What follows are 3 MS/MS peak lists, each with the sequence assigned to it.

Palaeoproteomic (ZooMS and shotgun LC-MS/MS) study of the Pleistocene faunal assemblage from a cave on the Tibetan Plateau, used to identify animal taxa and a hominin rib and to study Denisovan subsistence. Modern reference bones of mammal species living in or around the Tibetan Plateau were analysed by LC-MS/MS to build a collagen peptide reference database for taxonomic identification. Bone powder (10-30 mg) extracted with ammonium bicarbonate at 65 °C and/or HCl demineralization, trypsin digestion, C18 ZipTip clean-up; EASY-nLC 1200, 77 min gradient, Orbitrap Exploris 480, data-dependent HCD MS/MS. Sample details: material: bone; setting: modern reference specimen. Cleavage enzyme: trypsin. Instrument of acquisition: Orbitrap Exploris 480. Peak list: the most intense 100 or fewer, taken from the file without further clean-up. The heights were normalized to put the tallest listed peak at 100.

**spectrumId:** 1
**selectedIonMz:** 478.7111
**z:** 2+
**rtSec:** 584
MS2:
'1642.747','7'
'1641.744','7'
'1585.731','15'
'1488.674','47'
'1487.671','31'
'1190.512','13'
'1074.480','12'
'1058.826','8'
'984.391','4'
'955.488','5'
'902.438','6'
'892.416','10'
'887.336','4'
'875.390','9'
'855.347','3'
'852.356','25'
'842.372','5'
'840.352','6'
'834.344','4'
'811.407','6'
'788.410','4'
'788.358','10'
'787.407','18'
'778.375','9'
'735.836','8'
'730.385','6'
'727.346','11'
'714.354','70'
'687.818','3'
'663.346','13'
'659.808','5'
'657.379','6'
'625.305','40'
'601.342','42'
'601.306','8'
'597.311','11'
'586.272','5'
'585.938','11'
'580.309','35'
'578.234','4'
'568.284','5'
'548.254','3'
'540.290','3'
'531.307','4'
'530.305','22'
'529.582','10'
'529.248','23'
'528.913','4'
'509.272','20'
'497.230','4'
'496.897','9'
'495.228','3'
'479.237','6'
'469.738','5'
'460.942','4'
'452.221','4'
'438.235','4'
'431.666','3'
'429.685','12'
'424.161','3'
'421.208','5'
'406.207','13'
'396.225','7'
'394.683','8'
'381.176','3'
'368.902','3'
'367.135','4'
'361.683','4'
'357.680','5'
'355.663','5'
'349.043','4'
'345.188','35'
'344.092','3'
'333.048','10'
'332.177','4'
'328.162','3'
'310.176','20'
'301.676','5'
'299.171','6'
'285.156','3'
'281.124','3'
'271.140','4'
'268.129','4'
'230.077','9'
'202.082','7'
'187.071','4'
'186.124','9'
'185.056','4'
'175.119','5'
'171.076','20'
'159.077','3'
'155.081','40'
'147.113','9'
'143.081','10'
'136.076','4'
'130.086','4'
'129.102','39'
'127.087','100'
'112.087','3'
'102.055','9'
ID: NDM(+15.99)AAQYK (probable, 90%)
Chemical formula: C39H61N11O15S
Calculated monoisotopic mass: 955.4069 Da
Error: +0.7 ppm
Measured neutral mass: 955.408 Da
Stretches of unproven order: none
Fragment matches: 147.11 = y1+ | 310.18 = y2+ | 438.24 = y3+ | 509.27 = y4+ | 580.31 = y5+ | 727.35 = y6+ | 842.37 = y7+ | 230.08 = b2+ | 129.10 = y1-H2O+ | 130.09 = y1-NH3+ | 421.21 = y3-NH3+ | 663.35 = y6-CH4SO+ | 355.66 = y6-NH3++ | 778.38 = y7-CH4SO+ | 202.08 = a2+ | 136.08 = imm. Y

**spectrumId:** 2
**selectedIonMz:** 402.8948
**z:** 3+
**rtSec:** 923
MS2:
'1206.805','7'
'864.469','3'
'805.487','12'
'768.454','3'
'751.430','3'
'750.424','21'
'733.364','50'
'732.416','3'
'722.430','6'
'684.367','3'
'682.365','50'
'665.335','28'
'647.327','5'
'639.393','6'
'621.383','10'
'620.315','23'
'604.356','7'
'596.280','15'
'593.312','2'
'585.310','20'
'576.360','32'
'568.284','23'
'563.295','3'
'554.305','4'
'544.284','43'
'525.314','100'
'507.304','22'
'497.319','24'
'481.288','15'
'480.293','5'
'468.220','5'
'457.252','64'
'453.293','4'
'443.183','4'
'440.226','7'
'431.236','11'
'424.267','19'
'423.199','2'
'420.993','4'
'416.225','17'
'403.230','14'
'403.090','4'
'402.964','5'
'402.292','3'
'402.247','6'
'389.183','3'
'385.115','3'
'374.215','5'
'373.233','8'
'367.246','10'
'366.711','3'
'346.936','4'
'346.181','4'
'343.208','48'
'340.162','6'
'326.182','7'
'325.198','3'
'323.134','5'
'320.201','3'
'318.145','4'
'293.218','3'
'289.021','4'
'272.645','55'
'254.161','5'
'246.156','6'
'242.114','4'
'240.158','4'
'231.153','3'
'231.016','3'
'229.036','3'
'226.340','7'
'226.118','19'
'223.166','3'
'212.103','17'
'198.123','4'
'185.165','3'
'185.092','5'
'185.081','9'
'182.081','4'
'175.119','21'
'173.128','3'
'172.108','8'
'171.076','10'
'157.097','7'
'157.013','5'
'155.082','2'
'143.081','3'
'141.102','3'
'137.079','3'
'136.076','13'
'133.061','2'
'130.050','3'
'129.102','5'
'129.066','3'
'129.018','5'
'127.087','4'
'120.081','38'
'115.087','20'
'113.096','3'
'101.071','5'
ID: RPLGTPQNPAR (confident, 99%)
Chemical formula: C51H87N19O15
Calculated monoisotopic mass: 1205.6629 Da
Error: -0.3 ppm
Measured neutral mass: 1205.663 Da
Stretches of unproven order: R1-P2
Fragment matches: 175.12 = y1+ | 246.16 = y2+ | 343.21 = y3+ | 172.11 = y3++ | 457.25 = y4+ | 585.31 = y5+ | 682.37 = y6+ | 254.16 = b2+ | 367.25 = b3+ | 424.27 = b4+ | 525.31 = b5+ | 750.42 = b7+ | 864.47 = b8+ | 325.20 = y3-H2O+ | 326.18 = y3-NH3+ | 440.23 = y4-NH3+ | 568.28 = y5-NH3+ | 665.34 = y6-NH3+ | 507.30 = b5-H2O+ | 604.36 = b6-H2O+ | 732.42 = b7-H2O+ | 366.71 = b7-H2O++ | 497.32 = a5+ | 722.43 = a7+ | 198.12 = internal PQ-CO | 212.10 = internal NP | 226.12 = internal PQ | 340.16 = internal PQN | 101.07 = imm. Q | 751.43 = b7+ isotope

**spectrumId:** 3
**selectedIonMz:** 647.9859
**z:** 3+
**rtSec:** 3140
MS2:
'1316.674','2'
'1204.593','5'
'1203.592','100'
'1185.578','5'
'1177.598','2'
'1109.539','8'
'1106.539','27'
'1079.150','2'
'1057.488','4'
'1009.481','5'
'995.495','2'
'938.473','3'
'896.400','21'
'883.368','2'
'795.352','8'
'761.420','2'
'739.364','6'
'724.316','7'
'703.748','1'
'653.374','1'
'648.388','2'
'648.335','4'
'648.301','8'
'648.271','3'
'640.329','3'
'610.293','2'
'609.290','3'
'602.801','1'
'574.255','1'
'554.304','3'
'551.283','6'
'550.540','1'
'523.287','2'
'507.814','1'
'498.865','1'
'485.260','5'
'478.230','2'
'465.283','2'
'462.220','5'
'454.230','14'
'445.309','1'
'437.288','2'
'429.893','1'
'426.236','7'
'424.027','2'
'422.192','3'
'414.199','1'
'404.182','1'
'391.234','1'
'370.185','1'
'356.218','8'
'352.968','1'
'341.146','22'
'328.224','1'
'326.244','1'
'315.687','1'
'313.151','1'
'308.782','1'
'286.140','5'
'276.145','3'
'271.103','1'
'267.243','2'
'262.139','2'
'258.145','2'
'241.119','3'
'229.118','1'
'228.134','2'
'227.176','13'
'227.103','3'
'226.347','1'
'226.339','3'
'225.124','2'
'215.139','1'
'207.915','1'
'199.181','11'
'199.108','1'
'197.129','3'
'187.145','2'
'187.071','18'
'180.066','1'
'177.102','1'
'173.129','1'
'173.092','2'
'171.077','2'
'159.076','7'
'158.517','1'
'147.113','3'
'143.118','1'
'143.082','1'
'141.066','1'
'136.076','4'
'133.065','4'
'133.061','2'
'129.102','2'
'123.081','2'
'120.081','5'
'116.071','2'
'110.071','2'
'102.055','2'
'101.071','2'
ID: DAVPENLPPLTADFAEDK (confident, 99%)
Chemical formula: C86H132N20O31
Calculated monoisotopic mass: 1940.9367 Da
Error: -0.4 ppm
Measured neutral mass: 1940.936 Da
Stretches of unproven order: D1-A2, P4-N6, A15-E16
Fragment matches: 147.11 = y1+ | 262.14 = y2+ | 462.22 = y4+ | 609.29 = y5+ | 724.32 = y6+ | 795.35 = y7+ | 896.40 = y8+ | 1009.48 = y9+ | 1106.54 = y10+ | 1203.59 = y11+ | 1316.67 = y12+ | 187.07 = b2+ | 286.14 = b3+ | 739.36 = b7+ | 129.10 = y1-H2O+ | 1185.58 = y11-H2O+ | 159.08 = a2+ | 258.15 = a3+ | 173.09 = internal TA | 187.15 = internal LT-CO | 197.13 = internal VP | 199.11 = internal PE-CO | 215.14 = internal LT | 227.10 = internal PE | 228.13 = internal NL | 341.15 = internal PEN | 454.23 = internal PENL | 551.28 = internal PENLP | 648.34 = internal PENLPP | 102.06 = imm. E | 120.08 = imm. F | 610.29 = y5+ isotope | 1204.59 = y11+ isotope